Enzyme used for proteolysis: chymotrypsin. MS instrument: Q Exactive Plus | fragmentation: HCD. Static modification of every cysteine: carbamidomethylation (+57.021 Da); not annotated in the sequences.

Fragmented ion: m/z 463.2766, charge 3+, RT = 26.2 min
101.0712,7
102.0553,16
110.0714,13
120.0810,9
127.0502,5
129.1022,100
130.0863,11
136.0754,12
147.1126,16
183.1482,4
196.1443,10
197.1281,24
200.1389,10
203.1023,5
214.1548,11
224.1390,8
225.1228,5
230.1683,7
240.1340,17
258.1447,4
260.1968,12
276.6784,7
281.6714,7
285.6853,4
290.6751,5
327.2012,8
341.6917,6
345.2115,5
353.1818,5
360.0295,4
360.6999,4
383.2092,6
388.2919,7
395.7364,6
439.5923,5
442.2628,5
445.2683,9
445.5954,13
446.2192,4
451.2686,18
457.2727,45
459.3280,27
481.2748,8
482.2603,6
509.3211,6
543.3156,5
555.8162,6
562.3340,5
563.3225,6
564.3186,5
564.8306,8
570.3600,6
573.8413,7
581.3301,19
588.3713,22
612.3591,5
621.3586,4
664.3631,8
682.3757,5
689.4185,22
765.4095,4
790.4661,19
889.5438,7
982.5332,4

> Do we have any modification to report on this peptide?
None to report.

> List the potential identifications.
QLEKVTTEAKLK [99%]

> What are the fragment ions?
y1 147.1126
y2 260.1968
y3 388.2919
y4 459.3280
y4(2+) 230.1683
y5 588.3713
y6 689.4185
y6(2+) 345.2115
y7 790.4661
y7(2+) 395.7364
y8(2+) 445.2683
y9(2+) 509.3211
y10(2+) 573.8413
b11(2+) 621.3586
y1-18 129.1022
y1-17 130.0863
y5-18 570.3600
y5-18(2+) 285.6853
y10-18(2+) 564.8306
b2-18 224.1390
b2-17 225.1228
b3-18 353.1818
b4-18 481.2748
b4-17 482.2603
b5-17 581.3301
b5-18(2+) 290.6751
b6-17 682.3757
b6-17(2+) 341.6917
b10-18(2+) 555.8162
b11-18(2+) 612.3591
a1 101.0712
a2 214.1548
precursor-18(3+) 457.2727
internal AK 200.1389
internal TT 203.1023
internal EK-18 240.1340
internal EK 258.1447
internal EAKL 442.2628
Imm-E 102.0553

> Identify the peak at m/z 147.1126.
At m/z 147.1126 the ion is y1, which denotes the last residue (K), charge 1+.

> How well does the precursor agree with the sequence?
Taking 463.2767 as the calculated m/z, the error equals -0.2 ppm.

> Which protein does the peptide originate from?
Myosin-9 (MYH9, P35579), residues 963 to 974.